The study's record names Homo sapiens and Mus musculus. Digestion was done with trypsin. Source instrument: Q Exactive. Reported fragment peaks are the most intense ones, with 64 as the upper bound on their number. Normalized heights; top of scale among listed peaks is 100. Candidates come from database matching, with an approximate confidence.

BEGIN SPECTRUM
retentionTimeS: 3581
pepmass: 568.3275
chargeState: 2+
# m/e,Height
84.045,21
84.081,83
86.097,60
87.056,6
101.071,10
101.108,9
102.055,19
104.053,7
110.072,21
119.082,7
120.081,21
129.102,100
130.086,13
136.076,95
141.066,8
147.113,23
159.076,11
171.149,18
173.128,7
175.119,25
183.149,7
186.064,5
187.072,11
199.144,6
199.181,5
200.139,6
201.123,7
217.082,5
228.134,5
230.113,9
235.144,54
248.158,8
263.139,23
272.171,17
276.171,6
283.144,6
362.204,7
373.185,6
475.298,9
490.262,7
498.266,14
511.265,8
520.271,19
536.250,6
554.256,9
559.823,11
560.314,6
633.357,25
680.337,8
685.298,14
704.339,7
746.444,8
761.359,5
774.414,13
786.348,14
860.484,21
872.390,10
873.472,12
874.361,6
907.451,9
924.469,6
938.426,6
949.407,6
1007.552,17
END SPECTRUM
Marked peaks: 147.113 -> y1 +K; 248.158 -> y2 +T; 362.204 -> y3 +N; 520.271 -> y5 +GT; 633.357 -> y6 +L; 746.444 -> y7 +I; 860.484 -> y8 +N; 1007.552 -> y9 +F; 276.171 -> b2 +KF; 129.102 -> y1-18; 130.086 -> y1-17; 373.185 -> b3-17; 101.108 -> a1; 84.081 -> imm K-17; 86.097 -> imm L/I; 87.056 -> imm N; 120.081 -> imm F
Interpretation: KFNILGTNTK - confident, 99%
PTMs: none; Calculated monoisotopic mass: 1134.6397 Da; Precursor mass error: +0.7 ppm; Explained intensity: 42%; Backbone bonds with an ion: 8 of 9; Neutral mass: 1134.640 Da; Order not shown by the fragments: G6-T7